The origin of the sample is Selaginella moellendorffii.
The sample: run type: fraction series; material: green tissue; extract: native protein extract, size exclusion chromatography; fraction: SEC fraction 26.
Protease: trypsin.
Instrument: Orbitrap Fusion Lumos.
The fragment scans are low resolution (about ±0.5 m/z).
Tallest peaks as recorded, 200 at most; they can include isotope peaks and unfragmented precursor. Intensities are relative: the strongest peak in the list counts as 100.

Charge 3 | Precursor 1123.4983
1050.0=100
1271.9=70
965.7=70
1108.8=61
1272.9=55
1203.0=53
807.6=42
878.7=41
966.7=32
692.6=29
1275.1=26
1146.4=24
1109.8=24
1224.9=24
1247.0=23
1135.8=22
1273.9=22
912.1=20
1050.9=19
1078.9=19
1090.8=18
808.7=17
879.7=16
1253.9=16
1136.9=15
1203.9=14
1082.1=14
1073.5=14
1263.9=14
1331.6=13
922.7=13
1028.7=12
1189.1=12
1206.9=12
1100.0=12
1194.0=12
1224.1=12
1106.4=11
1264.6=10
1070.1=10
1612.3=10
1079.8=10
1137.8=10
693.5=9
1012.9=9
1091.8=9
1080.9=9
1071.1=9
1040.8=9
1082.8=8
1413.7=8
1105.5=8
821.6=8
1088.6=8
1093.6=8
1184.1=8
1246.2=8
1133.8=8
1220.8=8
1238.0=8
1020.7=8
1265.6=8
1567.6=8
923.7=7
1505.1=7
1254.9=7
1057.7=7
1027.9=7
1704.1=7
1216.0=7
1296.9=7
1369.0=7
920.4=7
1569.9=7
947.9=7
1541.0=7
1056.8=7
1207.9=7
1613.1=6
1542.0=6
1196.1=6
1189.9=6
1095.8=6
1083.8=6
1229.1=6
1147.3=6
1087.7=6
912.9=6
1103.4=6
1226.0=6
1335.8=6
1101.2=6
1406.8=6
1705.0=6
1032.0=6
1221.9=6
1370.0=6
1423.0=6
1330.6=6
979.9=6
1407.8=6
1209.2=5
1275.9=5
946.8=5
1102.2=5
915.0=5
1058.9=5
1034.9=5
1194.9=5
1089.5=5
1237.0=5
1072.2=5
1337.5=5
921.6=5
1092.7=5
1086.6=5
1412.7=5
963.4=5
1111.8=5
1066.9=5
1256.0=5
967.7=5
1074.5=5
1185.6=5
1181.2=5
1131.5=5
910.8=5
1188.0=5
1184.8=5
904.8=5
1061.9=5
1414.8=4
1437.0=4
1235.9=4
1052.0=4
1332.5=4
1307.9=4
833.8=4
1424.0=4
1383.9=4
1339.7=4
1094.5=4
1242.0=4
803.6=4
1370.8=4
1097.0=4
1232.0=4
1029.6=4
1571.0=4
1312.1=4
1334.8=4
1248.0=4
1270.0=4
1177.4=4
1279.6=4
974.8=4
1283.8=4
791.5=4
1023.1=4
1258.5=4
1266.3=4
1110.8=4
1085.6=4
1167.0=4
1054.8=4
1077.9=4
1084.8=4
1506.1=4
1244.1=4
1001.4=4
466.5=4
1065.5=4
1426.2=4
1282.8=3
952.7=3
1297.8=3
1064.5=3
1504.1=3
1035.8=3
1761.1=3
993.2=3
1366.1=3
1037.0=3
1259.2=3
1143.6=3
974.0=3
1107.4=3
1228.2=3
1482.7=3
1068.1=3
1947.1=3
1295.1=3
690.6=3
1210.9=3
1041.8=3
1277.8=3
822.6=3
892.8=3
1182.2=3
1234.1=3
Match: SGESPSYLTGEYPGDYGWDTAGLSADPETFAK [99%]
Precursor error: +1.5 ppm; Precursor neutral mass: 3367.473 Da; Order not fixed by the main ion series: S1-Y7, G10-Y12, P13-W18, P27-E28, T29-K32
What each peak is: 466.5 is y4, 692.6 is y6, 807.6 is y7, 878.7 is y8, 965.7 is y9, 1078.9 is y10, 1135.8 is y11, 1206.9 is y12, 1307.9 is y13, 1224.1 is y23++, 1275.1 is y24++, 1331.6 is y25++, 821.6 is b8, 922.7 is b9, 1271.9 is b12, 1947.1 is b18, 1082.1 is b20++, 1146.4 is b22++, 1040.8 is y20-H2O++, 690.6 is b7-H2O, 803.6 is b8-H2O, 1090.8 is b11-H2O, 1194.0 is b23-H2O++, 1108.8 is b11 or b21-H2O++, 693.5 is y6 iso1, 808.7 is y7 iso1, 822.6 is b8 iso1, 879.7 is y8 iso1, 923.7 is b9 iso1, 966.7 is y9 iso1, 1079.8 is y10 iso1, 1091.8 is b11-H2O iso1, 1136.9 is y11 iso1, 1207.9 is y12 iso1, 1272.9 is b12 iso1